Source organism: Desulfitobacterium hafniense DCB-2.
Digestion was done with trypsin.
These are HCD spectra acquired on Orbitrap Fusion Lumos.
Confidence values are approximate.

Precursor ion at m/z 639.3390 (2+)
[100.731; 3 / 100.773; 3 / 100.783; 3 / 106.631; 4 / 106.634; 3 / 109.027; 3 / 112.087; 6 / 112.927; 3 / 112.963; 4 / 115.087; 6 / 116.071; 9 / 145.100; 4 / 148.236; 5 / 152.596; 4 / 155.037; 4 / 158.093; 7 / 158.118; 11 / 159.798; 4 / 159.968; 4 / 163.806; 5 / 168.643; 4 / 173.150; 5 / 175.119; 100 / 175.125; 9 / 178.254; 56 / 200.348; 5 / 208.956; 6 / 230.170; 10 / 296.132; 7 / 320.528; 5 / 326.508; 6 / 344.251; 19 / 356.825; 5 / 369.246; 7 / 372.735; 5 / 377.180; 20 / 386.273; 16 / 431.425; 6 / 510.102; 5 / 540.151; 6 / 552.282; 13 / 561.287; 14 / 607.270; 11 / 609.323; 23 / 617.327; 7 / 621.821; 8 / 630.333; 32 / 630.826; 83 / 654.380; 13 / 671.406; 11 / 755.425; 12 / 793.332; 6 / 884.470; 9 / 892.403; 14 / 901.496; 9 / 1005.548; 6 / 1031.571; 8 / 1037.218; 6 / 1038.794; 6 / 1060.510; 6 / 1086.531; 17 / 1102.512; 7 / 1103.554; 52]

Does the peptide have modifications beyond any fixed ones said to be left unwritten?
Yes, namely a TMT 6/10/11-plex tag on the N-terminus.

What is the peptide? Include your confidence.
(+229.16)-RVGETESDR (confident)

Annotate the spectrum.
112.087 = Imm-R-NH3, 158.093 = y1-NH3+, 175.119 = y1+, 230.170 = cleaved tag, 377.180 = y3+, 386.273 = b1+, 552.282 = b8++, 607.270 = y5+, 630.333 = parent-H2O++, 630.826 = parent-NH3++, 654.380 = b4-NH3+, 671.406 = b4+, 755.425 = b5-NH3+, 793.332 = y7+, 884.470 = b6-NH3+, 892.403 = y8+, 901.496 = b6+, 1086.531 = b8-NH3+, 1103.554 = b8+

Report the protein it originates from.
Flagellar M-ring protein (Dhaf_4150, B8FTR6), residues 120 to 128.

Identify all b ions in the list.
b1, b4, b6 and b8.